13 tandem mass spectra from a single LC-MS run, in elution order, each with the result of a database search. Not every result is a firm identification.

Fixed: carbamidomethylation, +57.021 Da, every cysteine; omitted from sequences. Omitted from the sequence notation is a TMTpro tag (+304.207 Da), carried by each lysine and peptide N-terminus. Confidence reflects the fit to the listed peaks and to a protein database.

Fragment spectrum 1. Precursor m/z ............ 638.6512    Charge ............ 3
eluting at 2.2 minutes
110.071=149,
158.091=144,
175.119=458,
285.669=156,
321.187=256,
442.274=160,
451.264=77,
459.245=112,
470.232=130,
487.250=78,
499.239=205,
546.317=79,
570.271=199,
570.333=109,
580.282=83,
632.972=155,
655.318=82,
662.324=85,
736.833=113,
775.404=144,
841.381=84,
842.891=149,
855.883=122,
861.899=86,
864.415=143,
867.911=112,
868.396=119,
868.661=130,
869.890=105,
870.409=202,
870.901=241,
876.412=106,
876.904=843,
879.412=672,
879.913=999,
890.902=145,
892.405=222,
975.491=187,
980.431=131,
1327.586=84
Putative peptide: HQAFEAELSANQSR with a sodium ion in place of a proton (+21.982 Da); the site is not settled (prob. 0.90)
Peak assignments:
110.071=149 imm(H),
158.091=144 y1-NH3,
175.119=458 y1,
285.669=156 b2^2+,
321.187=256 b3^2+,
442.274=160 b1,
451.264=77 none,
459.245=112 b5^2+,
470.232=130 none,
487.250=78 none,
499.239=205 y9^2+,
546.317=79 none,
570.271=199 b7^2+,
570.333=109 b2,
580.282=83 none,
632.972=155 prec-NH3^3+,
655.318=82 none,
662.324=85 y6,
736.833=113 y13^2+,
775.404=144 y7,
841.381=84 none,
842.891=149 none,
855.883=122 none,
861.899=86 b13-NH3^2+,
864.415=143 none,
867.911=112 none,
868.396=119 none,
868.661=130 none,
869.890=105 none,
870.409=202 b13^2+,
870.901=241 none,
876.412=106 none,
876.904=843 none,
879.412=672 none,
879.913=999 none,
890.902=145 none,
892.405=222 none,
975.491=187 none,
980.431=131 y9-NH3,
1327.586=84 y12-NH3

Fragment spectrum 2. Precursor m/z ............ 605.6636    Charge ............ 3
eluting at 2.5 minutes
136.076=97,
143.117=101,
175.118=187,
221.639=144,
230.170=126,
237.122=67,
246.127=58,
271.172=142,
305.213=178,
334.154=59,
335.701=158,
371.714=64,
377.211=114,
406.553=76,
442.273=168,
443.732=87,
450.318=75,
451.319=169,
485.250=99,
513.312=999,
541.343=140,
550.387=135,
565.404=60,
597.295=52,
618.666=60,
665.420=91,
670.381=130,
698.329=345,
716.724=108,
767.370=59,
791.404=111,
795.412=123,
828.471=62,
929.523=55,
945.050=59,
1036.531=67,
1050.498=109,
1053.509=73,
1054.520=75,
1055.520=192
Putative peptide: HVETN[+0.9840]TYDVK (prob. 0.90)
Theoretical neutral mass: 1813.9707 Da; Bond coverage: 8 of 9; Residues whose order the peaks leave open: T4-N5
Peak assignments:
136.076=97 imm(Y),
143.117=101 none,
175.118=187 none,
221.639=144 b1^2+,
230.170=126 none,
237.122=67 none,
246.127=58 none,
271.172=142 b2^2+,
305.213=178 cleaved tag,
334.154=59 none,
335.701=158 b3^2+,
371.714=64 none,
377.211=114 b4-H2O^2+,
406.553=76 none,
442.273=168 b1,
443.732=87 b5^2+,
450.318=75 none,
451.319=169 y1,
485.250=99 b6-H2O^2+,
513.312=999 none,
541.343=140 b2,
550.387=135 y2,
565.404=60 none,
597.295=52 none,
618.666=60 none,
665.420=91 y3,
670.381=130 b3,
698.329=345 none,
716.724=108 none,
767.370=59 none,
791.404=111 none,
795.412=123 none,
828.471=62 y4,
929.523=55 y5,
945.050=59 none,
1036.531=67 none,
1050.498=109 none,
1053.509=73 none,
1054.520=75 none,
1055.520=192 none

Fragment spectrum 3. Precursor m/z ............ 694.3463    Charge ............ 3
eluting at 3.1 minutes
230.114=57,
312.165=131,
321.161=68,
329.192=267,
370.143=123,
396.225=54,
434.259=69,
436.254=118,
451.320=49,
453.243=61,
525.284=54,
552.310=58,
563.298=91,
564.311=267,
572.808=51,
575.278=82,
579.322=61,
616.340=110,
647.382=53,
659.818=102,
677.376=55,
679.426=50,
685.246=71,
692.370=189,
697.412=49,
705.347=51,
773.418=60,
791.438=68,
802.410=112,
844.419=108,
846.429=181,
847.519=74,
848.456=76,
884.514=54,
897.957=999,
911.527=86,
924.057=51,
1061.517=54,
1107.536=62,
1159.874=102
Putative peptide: MQQVGGN[+0.9840]SQTESSLPGR (prob. 0.90)
Theoretical neutral mass: 2080.0180 Da; Bond coverage: 10 of 16; Residues whose order the peaks leave open: G6-N7, T10-E11, S12-L14, P15-R17
Peak assignments:
230.114=57 none,
312.165=131 y3-NH3,
321.161=68 none,
329.192=267 y3,
370.143=123 none,
396.225=54 none,
434.259=69 none,
436.254=118 b1,
451.320=49 none,
453.243=61 none,
525.284=54 none,
552.310=58 none,
563.298=91 none,
564.311=267 b2,
572.808=51 none,
575.278=82 none,
579.322=61 none,
616.340=110 y6,
647.382=53 none,
659.818=102 none,
677.376=55 none,
679.426=50 none,
685.246=71 none,
692.370=189 b3,
697.412=49 none,
705.347=51 none,
773.418=60 none,
791.438=68 b4,
802.410=112 none,
844.419=108 none,
846.429=181 y8,
847.519=74 none,
848.456=76 b5,
884.514=54 none,
897.957=999 none,
911.527=86 none,
924.057=51 none,
1061.517=54 y10,
1107.536=62 b8,
1159.874=102 none

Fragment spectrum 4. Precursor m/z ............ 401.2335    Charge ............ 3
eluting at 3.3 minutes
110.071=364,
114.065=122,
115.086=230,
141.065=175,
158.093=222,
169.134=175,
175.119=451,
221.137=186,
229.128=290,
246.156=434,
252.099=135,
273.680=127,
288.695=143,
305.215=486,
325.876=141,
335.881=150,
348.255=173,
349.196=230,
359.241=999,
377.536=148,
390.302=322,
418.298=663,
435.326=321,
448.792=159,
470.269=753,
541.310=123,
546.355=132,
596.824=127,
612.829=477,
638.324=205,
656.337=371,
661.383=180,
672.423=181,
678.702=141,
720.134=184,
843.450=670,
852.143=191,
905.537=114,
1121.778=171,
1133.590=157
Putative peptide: LQDAE[-18.0106]IAR (prob. 0.90)
Theoretical neutral mass: 1200.6787 Da; Bond coverage: 7 of 7; Residues whose order the peaks leave open: none
Peak assignments:
110.071=364 none,
114.065=122 none,
115.086=230 none,
141.065=175 none,
158.093=222 y1-NH3,
169.134=175 none,
175.119=451 y1,
221.137=186 none,
229.128=290 y2-NH3,
246.156=434 y2,
252.099=135 none,
273.680=127 none,
288.695=143 none,
305.215=486 cleaved tag,
325.876=141 none,
335.881=150 none,
348.255=173 none,
349.196=230 none,
359.241=999 y3,
377.536=148 none,
390.302=322 a1,
418.298=663 b1,
435.326=321 none,
448.792=159 none,
470.269=753 y4,
541.310=123 y5,
546.355=132 b2,
596.824=127 none,
612.829=477 none,
638.324=205 y6-H2O,
656.337=371 y6,
661.383=180 b3,
672.423=181 none,
678.702=141 none,
720.134=184 none,
843.450=670 b5,
852.143=191 none,
905.537=114 none,
1121.778=171 none,
1133.590=157 none

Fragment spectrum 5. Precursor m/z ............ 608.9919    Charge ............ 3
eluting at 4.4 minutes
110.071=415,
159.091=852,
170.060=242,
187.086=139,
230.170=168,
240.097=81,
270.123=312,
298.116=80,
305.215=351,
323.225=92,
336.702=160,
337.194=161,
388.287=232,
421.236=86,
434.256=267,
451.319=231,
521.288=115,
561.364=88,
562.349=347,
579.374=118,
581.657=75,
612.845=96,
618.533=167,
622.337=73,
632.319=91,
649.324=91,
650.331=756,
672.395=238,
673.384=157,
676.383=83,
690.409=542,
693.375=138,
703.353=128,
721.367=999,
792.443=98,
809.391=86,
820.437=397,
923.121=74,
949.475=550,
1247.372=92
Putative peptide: ESEAVEWQ[-17.0265]QK (prob. 0.75); or other (prob. 0.25)
Peak assignments:
110.071=415 none,
159.091=852 imm(W),
170.060=242 none,
187.086=139 none,
230.170=168 none,
240.097=81 internal Q[-17.0265]Q,
270.123=312 internal WQ[-17.0265]-CO,
298.116=80 internal WQ[-17.0265],
305.215=351 cleaved tag,
323.225=92 none,
336.702=160 none,
337.194=161 y3-NH3^2+,
388.287=232 none,
421.236=86 none,
434.256=267 b1,
451.319=231 y1,
521.288=115 b2,
561.364=88 y2-H2O,
562.349=347 y2-NH3,
579.374=118 y2,
581.657=75 none,
612.845=96 none,
618.533=167 none,
622.337=73 a3,
632.319=91 b3-H2O,
649.324=91 none,
650.331=756 b3,
672.395=238 y3-H2O,
673.384=157 y3-NH3,
676.383=83 none,
690.409=542 y3,
693.375=138 a4,
703.353=128 b4-H2O,
721.367=999 b4,
792.443=98 a5,
809.391=86 none,
820.437=397 b5,
923.121=74 none,
949.475=550 b6,
1247.372=92 none

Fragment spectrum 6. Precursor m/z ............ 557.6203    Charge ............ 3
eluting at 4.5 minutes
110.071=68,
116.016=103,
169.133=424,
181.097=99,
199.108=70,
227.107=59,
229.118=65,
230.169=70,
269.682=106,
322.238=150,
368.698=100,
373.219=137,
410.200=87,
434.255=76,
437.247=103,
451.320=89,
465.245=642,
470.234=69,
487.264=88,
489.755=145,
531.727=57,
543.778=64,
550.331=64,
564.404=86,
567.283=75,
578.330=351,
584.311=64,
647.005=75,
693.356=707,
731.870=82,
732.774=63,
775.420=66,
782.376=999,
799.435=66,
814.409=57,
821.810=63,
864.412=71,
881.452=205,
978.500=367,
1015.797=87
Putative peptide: CLDPVDT[-18.0106]PNPTR (prob. 0.55); or CLDPVD[-18.0106]TPNPTR (prob. 0.35)
Localization is not certain.
Peak assignments (top candidate):
110.071=68 none,
116.016=103 none,
169.133=424 none,
181.097=99 internal T[-18.0106]P,
199.108=70 internal PT,
227.107=59 none,
229.118=65 internal LD,
230.169=70 none,
269.682=106 none,
322.238=150 none,
368.698=100 none,
373.219=137 y3,
410.200=87 none,
434.255=76 none,
437.247=103 a1,
451.320=89 none,
465.245=642 b1,
470.234=69 y4-NH3,
487.264=88 y4,
489.755=145 y9^2+,
531.727=57 none,
543.778=64 none,
550.331=64 a2,
564.404=86 none,
567.283=75 y5-NH3,
578.330=351 b2,
584.311=64 y5,
647.005=75 none,
693.356=707 b3,
731.870=82 none,
732.774=63 none,
775.420=66 none,
782.376=999 y7,
799.435=66 none,
814.409=57 none,
821.810=63 none,
864.412=71 y8-NH3,
881.452=205 y8,
978.500=367 y9,
1015.797=87 none

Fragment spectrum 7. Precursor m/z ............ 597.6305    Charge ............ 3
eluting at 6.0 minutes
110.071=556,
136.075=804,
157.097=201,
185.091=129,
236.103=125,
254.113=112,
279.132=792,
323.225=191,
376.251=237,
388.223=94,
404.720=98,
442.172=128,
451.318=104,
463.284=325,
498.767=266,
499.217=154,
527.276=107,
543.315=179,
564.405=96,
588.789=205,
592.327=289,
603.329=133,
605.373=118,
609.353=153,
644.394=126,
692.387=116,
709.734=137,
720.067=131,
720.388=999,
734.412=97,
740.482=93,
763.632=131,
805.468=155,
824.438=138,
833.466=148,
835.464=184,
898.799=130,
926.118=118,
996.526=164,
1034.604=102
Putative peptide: ASEQIYGTPSSSPY (prob. 0.99)
Theoretical neutral mass: 1789.8695 Da; Bond coverage: 7 of 13; Residues whose order the peaks leave open: G7-S12, P13-Y14
Peak assignments:
110.071=556 none,
136.075=804 imm(Y),
157.097=201 internal PS-CO,
185.091=129 internal PS,
236.103=125 none,
254.113=112 none,
279.132=792 y2,
323.225=191 none,
376.251=237 b1,
388.223=94 none,
404.720=98 none,
442.172=128 none,
451.318=104 none,
463.284=325 b2,
498.767=266 none,
499.217=154 none,
527.276=107 none,
543.315=179 none,
564.405=96 none,
588.789=205 none,
592.327=289 b3,
603.329=133 none,
605.373=118 none,
609.353=153 none,
644.394=126 none,
692.387=116 a4,
709.734=137 none,
720.067=131 none,
720.388=999 b4,
734.412=97 none,
740.482=93 none,
763.632=131 none,
805.468=155 a5,
824.438=138 none,
833.466=148 b5,
835.464=184 none,
898.799=130 none,
926.118=118 none,
996.526=164 b6,
1034.604=102 none

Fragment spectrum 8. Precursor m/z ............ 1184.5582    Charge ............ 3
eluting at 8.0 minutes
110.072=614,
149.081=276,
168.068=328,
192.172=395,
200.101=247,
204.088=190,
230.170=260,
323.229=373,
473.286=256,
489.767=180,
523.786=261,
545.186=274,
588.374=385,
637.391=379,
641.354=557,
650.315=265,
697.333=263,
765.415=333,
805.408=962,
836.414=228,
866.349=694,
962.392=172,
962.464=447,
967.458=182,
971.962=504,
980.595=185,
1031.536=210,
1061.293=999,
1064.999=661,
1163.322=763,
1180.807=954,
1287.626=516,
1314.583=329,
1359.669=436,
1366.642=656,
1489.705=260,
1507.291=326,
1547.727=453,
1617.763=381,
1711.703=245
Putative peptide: KQDDADQDM[+15.9949]MMAGMASQAAQEAEINAR via the M+1 peak (prob. 0.85); or other (prob. 0.15)
Theoretical neutral mass: 3549.6453 Da; Bond coverage: 7 of 26; Residues whose order the peaks leave open: K1-D3, D4-D6, Q7-M9, A12-G13, M14-A15, S16-E23, I24-R27
Peak assignments:
110.072=614 none,
149.081=276 none,
168.068=328 none,
192.172=395 none,
200.101=247 none,
204.088=190 none,
230.170=260 none,
323.229=373 none,
473.286=256 y4,
489.767=180 none,
523.786=261 none,
545.186=274 none,
588.374=385 none,
637.391=379 none,
641.354=557 b6^2+,
650.315=265 none,
697.333=263 none,
765.415=333 none,
805.408=962 none,
836.414=228 b9^2+,
866.349=694 none,
962.392=172 none,
962.464=447 none,
967.458=182 b11^2+,
971.962=504 none,
980.595=185 b3,
1031.536=210 none,
1061.293=999 none,
1064.999=661 none,
1163.322=763 none,
1180.807=954 none,
1287.626=516 y12,
1314.583=329 none,
1359.669=436 none,
1366.642=656 b20-NH3^2+,
1489.705=260 y14,
1507.291=326 none,
1547.727=453 none,
1617.763=381 y16,
1711.703=245 none

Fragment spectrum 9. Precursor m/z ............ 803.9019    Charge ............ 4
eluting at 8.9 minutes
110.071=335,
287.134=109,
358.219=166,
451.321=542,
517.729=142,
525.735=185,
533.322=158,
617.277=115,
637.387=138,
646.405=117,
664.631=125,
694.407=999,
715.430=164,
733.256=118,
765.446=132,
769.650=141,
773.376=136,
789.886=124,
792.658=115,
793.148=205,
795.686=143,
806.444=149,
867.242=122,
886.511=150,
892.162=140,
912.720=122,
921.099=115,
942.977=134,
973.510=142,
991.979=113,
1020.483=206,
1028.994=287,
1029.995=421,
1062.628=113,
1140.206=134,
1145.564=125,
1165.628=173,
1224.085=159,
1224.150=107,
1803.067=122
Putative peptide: VELCAQGSADLAHLDDGPYEAGGEK via the M+2 peak (prob. 0.90)
Theoretical neutral mass: 3209.5796 Da; Bond coverage: 9 of 24; Residues whose order the peaks leave open: V1-E2, A5-D15, D16-G17, P18-E20, G23-E24
Peak assignments:
110.071=335 imm(H),
287.134=109 none,
358.219=166 none,
451.321=542 y1,
517.729=142 none,
525.735=185 none,
533.322=158 b2,
617.277=115 none,
637.387=138 y3,
646.405=117 b3,
664.631=125 none,
694.407=999 y4,
715.430=164 none,
733.256=118 none,
765.446=132 y5,
769.650=141 none,
773.376=136 none,
789.886=124 none,
792.658=115 none,
793.148=205 none,
795.686=143 none,
806.444=149 b4,
867.242=122 none,
886.511=150 none,
892.162=140 none,
912.720=122 none,
921.099=115 none,
942.977=134 b15^2+,
973.510=142 none,
991.979=113 b16-NH3^2+,
1020.483=206 b17-NH3^2+,
1028.994=287 b17^2+,
1029.995=421 none,
1062.628=113 none,
1140.206=134 none,
1145.564=125 none,
1165.628=173 none,
1224.085=159 none,
1224.150=107 none,
1803.067=122 none

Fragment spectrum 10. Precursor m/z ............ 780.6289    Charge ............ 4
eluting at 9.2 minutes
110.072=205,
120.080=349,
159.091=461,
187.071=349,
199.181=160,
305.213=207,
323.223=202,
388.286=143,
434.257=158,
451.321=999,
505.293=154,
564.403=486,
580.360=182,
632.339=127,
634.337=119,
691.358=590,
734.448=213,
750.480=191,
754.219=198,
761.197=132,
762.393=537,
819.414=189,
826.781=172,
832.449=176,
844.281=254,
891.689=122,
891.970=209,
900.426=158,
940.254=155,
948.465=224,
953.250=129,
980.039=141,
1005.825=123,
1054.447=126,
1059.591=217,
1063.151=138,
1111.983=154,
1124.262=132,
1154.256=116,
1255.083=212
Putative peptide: EAEGAGEESSGVDTMTHN[+0.9840]NFWLK via the M+1 peak (prob. 0.60); or EAEGAGEESSGVDTMTHNN[+0.9840]FWLK via the M+1 peak (prob. 0.30)
Peak assignments (top candidate):
110.072=205 imm(H),
120.080=349 imm(F),
159.091=461 imm(W),
187.071=349 internal EG,
199.181=160 none,
305.213=207 cleaved tag,
323.223=202 none,
388.286=143 none,
434.257=158 b1,
451.321=999 y1,
505.293=154 b2,
564.403=486 y2,
580.360=182 none,
632.339=127 y7^2+,
634.337=119 b3,
691.358=590 b4,
734.448=213 none,
750.480=191 y3,
754.219=198 none,
761.197=132 none,
762.393=537 b5,
819.414=189 b6,
826.781=172 none,
832.449=176 none,
844.281=254 none,
891.689=122 none,
891.970=209 none,
900.426=158 none,
940.254=155 none,
948.465=224 b7,
953.250=129 none,
980.039=141 none,
1005.825=123 none,
1054.447=126 b18^2+,
1059.591=217 none,
1063.151=138 none,
1111.983=154 none,
1124.262=132 none,
1154.256=116 none,
1255.083=212 none

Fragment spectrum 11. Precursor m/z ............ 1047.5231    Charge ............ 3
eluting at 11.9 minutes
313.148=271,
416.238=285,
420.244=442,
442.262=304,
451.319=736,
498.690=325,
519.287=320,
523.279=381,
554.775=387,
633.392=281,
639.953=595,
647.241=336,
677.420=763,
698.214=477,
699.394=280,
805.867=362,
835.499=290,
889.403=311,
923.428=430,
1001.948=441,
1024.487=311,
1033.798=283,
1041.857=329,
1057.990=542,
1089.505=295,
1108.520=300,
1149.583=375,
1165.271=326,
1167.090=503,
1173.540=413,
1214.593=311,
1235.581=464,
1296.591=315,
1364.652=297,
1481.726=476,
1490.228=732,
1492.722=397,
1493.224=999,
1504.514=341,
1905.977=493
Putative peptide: DLCDGQLEGAEIGSTEITFTPEK, carrying a sodium ion in place of a proton (+21.982 Da) at an undetermined site (prob. 0.40); or other (prob. 0.60)
Peak assignments:
313.148=271 none,
416.238=285 none,
420.244=442 b1,
442.262=304 none,
451.319=736 y1,
498.690=325 none,
519.287=320 none,
523.279=381 none,
554.775=387 none,
633.392=281 none,
639.953=595 none,
647.241=336 none,
677.420=763 y3,
698.214=477 none,
699.394=280 none,
805.867=362 none,
835.499=290 none,
889.403=311 none,
923.428=430 none,
1001.948=441 none,
1024.487=311 none,
1033.798=283 none,
1041.857=329 prec-NH3^3+,
1057.990=542 none,
1089.505=295 b7-NH3,
1108.520=300 none,
1149.583=375 none,
1165.271=326 none,
1167.090=503 y19^2+,
1173.540=413 none,
1214.593=311 none,
1235.581=464 b8,
1296.591=315 none,
1364.652=297 none,
1481.726=476 none,
1490.228=732 none,
1492.722=397 none,
1493.224=999 none,
1504.514=341 none,
1905.977=493 y15

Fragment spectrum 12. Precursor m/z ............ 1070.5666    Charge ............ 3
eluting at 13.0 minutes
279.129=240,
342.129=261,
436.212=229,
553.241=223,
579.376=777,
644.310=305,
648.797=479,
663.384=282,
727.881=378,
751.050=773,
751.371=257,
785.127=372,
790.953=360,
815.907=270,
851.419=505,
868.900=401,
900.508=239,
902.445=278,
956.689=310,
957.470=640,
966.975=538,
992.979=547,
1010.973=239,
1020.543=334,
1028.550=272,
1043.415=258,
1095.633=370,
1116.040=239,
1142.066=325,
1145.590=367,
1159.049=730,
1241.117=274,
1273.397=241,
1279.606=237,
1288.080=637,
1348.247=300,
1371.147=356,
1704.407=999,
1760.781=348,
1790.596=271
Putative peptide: DRPVAGEDDLEQATEALDSISLAGK via the M+1 peak (prob. 0.40); or PSSSRSYVTTSTRTYSLGSALRPSTSR (prob. 0.20); or DRPVAGEDDLEQ[+0.9840]ATEALDSISLAGK (prob. 0.05); or other (prob. 0.35)
Peak assignments (top candidate):
279.129=240 none,
342.129=261 none,
436.212=229 none,
553.241=223 none,
579.376=777 y3,
644.310=305 none,
648.797=479 none,
663.384=282 none,
727.881=378 none,
751.050=773 none,
751.371=257 b11^2+,
785.127=372 none,
790.953=360 none,
815.907=270 none,
851.419=505 none,
868.900=401 none,
900.508=239 b6,
902.445=278 none,
956.689=310 none,
957.470=640 b15-NH3^2+,
966.975=538 none,
992.979=547 b16-NH3^2+,
1010.973=239 none,
1020.543=334 none,
1028.550=272 none,
1043.415=258 none,
1095.633=370 none,
1116.040=239 none,
1142.066=325 none,
1145.590=367 none,
1159.049=730 b19^2+,
1241.117=274 none,
1273.397=241 none,
1279.606=237 none,
1288.080=637 none,
1348.247=300 none,
1371.147=356 none,
1704.407=999 none,
1760.781=348 none,
1790.596=271 none

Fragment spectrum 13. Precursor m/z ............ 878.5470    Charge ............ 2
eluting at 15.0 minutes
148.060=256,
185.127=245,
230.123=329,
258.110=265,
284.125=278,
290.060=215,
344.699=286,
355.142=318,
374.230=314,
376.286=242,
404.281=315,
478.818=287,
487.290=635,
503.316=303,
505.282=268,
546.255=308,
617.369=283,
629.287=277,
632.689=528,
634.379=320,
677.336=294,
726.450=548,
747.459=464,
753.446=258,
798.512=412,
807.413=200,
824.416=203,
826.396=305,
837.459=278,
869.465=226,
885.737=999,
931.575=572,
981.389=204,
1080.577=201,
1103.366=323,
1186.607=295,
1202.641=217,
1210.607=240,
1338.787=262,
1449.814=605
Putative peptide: IESLIAVFQK (prob. 0.98)
Theoretical neutral mass: 1755.0792 Da; Bond coverage: 5 of 9; Residues whose order the peaks leave open: E2-S3, I5-A6, F8-K10
Peak assignments:
148.060=256 none,
185.127=245 none,
230.123=329 none,
258.110=265 none,
284.125=278 none,
290.060=215 none,
344.699=286 none,
355.142=318 none,
374.230=314 none,
376.286=242 none,
404.281=315 none,
478.818=287 none,
487.290=635 none,
503.316=303 none,
505.282=268 none,
546.255=308 none,
617.369=283 none,
629.287=277 none,
632.689=528 none,
634.379=320 b3,
677.336=294 none,
726.450=548 y3,
747.459=464 b4,
753.446=258 none,
798.512=412 none,
807.413=200 none,
824.416=203 none,
826.396=305 none,
837.459=278 none,
869.465=226 none,
885.737=999 none,
931.575=572 b6,
981.389=204 none,
1080.577=201 none,
1103.366=323 none,
1186.607=295 none,
1202.641=217 none,
1210.607=240 none,
1338.787=262 y9,
1449.814=605 none

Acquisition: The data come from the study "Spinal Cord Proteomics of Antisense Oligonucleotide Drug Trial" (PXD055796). Sample source (organism): Homo sapiens. Recorded for this sample: run type: fraction series; material: spinal cord tissue; extract: high-pH reversed-phase peptide fraction; fraction: 54. Enzyme used for proteolysis: trypsin. Precursors were fragmented using HCD; instrument: Orbitrap Astral.